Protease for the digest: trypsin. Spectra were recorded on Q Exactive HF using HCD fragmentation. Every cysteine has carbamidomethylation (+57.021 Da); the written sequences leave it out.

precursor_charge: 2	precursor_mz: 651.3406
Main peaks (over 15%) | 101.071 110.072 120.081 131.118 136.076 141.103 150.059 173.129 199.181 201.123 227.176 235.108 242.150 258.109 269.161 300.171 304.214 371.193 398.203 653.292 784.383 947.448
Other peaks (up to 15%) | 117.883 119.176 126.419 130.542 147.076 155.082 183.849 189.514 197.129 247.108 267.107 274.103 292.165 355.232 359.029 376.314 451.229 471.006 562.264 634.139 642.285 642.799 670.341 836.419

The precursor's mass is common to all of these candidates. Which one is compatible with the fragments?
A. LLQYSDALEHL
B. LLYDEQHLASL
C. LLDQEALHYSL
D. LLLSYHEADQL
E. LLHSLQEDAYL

Choice A, LLQYSDALEHL.

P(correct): 99%
Ions assigned: y2 269.161; y3 398.203; y7 784.383; y8 947.448; b2 227.176; b3 355.232; a2 199.181; int. SDA 274.103; int. ALEH 451.229; imm(Q) 101.071; imm(H) 110.072; imm(Y) 136.076